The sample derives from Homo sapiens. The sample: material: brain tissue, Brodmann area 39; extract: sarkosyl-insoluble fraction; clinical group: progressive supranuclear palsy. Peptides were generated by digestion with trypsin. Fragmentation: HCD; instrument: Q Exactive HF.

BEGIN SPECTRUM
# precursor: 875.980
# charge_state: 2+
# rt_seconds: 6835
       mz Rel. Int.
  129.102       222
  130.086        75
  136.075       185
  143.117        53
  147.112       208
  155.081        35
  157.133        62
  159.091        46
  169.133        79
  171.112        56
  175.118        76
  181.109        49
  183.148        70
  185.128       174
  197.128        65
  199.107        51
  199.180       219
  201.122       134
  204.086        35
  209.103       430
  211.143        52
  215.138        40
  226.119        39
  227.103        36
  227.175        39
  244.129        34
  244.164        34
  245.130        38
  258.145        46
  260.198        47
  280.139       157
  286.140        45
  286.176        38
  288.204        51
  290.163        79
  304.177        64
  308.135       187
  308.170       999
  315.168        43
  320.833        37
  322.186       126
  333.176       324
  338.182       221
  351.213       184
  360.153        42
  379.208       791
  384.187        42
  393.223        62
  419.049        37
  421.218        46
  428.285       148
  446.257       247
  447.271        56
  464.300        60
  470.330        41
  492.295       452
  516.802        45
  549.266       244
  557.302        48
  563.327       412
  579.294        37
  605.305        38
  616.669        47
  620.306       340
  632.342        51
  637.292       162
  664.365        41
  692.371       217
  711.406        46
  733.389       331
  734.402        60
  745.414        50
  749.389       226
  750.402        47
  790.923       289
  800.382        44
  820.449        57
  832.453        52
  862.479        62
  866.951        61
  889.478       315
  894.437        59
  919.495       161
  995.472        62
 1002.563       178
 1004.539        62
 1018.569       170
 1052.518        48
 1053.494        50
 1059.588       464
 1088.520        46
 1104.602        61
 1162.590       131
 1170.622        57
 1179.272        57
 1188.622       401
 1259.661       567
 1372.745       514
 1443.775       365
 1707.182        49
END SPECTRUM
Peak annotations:
- b3, 308.17
- b4, 379.21
- y13, 1259.66
- y14, 1372.75
- y11, 1059.59
- b5, 492.30
- internal-AH, 209.10
- b6, 563.33
- y12, 1188.62
- y15, 1443.78
- y6, 620.31
- y7, 733.39
- y3, 333.18
- y9, 889.48
- y16++, 790.92
- y4, 446.26
- y5, 549.27
- b8, 749.39
- y1-H2O, 129.10
- b7, 692.37
- y1, 147.11
- a4, 351.21
- y10, 1002.56
- internal-AL, 185.13
- b11, 1018.57
- b10, 919.50
- internal-AHA, 280.14
- internal-HAL, 322.19
- b3-H2O, 290.16
- y1-NH3, 130.09
- b9, 862.48
- internal-AHAL, 393.22
- internal-AL-CO, 157.13
- a5, 464.30
- y12-H2O, 1170.62
- b2, 171.11
- a2, 143.12
- y8, 832.45
- internal-AH-CO, 181.11
- y2-H2O, 258.15
- y3-H2O, 315.17
Likeliest peptide: VAHALAEGLGVIACIGEK, probability 0.99
Calculated monoisotopic mass: 1749.9447 Da | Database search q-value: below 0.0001 | From protein: Triosephosphate isomerase (TPI1, P60174) | Position in protein: 114-131 | Protein's organism: Homo sapiens | Observed mass: 1749.945 Da